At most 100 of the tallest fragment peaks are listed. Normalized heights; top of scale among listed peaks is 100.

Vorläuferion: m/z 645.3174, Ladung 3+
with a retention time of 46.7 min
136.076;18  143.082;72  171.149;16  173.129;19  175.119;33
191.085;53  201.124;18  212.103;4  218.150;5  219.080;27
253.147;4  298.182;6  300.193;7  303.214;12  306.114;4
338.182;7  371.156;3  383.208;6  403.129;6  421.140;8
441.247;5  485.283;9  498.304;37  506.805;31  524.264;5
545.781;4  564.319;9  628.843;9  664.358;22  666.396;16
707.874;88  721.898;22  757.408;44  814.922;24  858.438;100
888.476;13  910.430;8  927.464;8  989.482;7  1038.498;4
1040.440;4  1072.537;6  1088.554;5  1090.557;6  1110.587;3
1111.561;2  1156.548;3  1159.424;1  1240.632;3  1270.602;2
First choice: SMSDVSAEDVQNLRQVR
Confidence in the match: very high
PTMs: none
Mass error: -1.0 ppm
Bond coverage: 9 of 16
Taxon: Mus musculus
Stretches of unproven order: S1-M2, V10-V16
Fragment annotation: 175.12 (y1) | 191.09 (a2) | 219.08 (b2) | 306.11 (b3) | 403.13 (b4-H2O) | 421.14 (b4) | 506.81 (y8++) | 564.32 (y9++) | 628.84 (y10++) | 664.36 (y11++) | 707.87 (y12++) | 757.41 (y13++) | 814.92 (y14++) | 858.44 (y15++)

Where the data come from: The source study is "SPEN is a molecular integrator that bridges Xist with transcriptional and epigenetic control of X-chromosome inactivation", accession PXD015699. Sample origin: Mus musculus. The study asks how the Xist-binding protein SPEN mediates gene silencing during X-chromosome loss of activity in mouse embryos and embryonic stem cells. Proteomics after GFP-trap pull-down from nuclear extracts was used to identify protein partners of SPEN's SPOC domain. Sample conditions: material: nuclear extract; extract: GFP-trap immunoprecipitate. Digestion of the proteins employed trypsin. Instrument used: Q Exactive HF-X. Fragmentation used: HCD.